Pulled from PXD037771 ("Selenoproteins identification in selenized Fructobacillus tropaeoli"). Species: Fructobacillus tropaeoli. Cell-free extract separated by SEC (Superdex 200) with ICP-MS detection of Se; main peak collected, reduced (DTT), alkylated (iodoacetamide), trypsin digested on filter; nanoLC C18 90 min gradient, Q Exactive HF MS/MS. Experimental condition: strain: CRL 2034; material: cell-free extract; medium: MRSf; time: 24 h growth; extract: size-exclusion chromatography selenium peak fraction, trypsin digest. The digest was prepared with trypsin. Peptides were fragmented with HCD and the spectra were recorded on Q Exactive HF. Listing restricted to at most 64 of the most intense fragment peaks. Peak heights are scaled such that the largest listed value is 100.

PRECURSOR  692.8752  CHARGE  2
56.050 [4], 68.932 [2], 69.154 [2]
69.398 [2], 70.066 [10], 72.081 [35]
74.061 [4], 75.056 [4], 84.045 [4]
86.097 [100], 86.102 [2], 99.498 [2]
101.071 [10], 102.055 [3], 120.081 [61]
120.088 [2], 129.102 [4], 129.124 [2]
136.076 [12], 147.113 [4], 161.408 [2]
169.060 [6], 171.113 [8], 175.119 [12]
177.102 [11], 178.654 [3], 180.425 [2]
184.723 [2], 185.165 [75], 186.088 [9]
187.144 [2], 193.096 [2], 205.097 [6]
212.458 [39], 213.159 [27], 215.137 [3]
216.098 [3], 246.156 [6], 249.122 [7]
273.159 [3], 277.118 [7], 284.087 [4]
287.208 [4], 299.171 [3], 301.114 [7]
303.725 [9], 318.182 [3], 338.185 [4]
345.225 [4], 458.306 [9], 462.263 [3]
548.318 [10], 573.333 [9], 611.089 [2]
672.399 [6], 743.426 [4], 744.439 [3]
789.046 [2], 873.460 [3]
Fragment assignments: {"72.081": "immonium V", "84.045": "immonium E-H2O", "86.097": "immonium L/I", "101.071": "immonium Q", "102.055": "immonium E", "171.113": "int. IG", "175.119": "y1", "185.165": "a2", "186.088": "int. GQ", "213.159": "b2", "246.156": "y2", "299.171": "int. IGQ", "301.114": "int. GQD", "345.225": "y3", "458.306": "y4", "573.333": "y5", "672.399": "y6", "743.426": "y7"}
Putative peptide: VIGQDEAVDLVAR
How sure: almost certain
Precursor neutral mass: 1383.736 Da